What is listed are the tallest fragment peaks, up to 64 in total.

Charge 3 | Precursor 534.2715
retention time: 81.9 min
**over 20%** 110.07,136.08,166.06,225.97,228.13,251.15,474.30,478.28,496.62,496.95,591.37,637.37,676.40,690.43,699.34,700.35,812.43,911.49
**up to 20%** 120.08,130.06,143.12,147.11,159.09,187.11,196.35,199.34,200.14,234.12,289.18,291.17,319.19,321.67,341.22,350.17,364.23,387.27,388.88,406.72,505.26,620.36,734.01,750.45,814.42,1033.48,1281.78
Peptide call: VSSFEDWIYSVIR, very likely
Mods: none
Formula: C75H109N17O22
Calculated mass: 1599.7933 Da
Precursor error: -0.4 ppm
Explained intensity: 34%
Bond coverage: 5 of 12
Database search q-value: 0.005
Residues the ladder does not order: V1-S2, S3-W7, V11-R13
Assigned peaks:
- 387.27: y3
- 474.30: y4
- 637.37: y5
- 319.19: y5^2+
- 750.45: y6
- 187.11: b2
- 699.34: y11-NH3^2+
- 350.17: internal-YSV
- 120.08: immonium F
- 136.08: immonium Y
- 159.09: immonium W

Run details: Organism(s): Scophthalmus maximus. Recorded for this sample: material: liver lipid droplets; time: 48 hours post-injection; treatment: PBS injection (control). Protease for the digest: trypsin. Fragment spectra were generated by HCD and measured on Q Exactive HF.